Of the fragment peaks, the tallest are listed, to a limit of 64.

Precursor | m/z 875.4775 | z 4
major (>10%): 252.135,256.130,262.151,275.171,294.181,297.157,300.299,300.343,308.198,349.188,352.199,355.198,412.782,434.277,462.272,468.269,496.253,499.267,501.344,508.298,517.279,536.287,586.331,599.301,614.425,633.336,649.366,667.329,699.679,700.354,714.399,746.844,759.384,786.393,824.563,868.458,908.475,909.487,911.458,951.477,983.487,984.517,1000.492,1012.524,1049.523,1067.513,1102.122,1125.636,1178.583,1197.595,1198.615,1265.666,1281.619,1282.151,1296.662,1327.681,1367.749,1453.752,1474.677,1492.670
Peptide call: TIHFPSGQTLDVFEAAELYQKEGIPLIILAGK - 90%
Calculated monoisotopic mass: 3497.8810 Da
Error: -0.0 ppm
Matched intensity: 23%
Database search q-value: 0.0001
Neutral mass: 3497.881 Da
Fragment ions: y3 275.171; b3 352.199; y8²⁺ 412.782; b4 499.267; y5 501.344; b11²⁺ 599.301; y6 614.425; y8 824.563; b9-H2O 951.477; y20²⁺ 1102.122; b11 1197.595; b23²⁺ 1281.619; b12 1296.662

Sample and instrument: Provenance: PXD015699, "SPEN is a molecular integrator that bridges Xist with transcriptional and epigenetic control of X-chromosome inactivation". The sample originates from Mus musculus. Experimental condition: material: nuclear extract; extract: GFP-trap immunoprecipitate. The digesting enzyme was trypsin. Acquisition details: instrument Q Exactive HF-X, fragmentation HCD.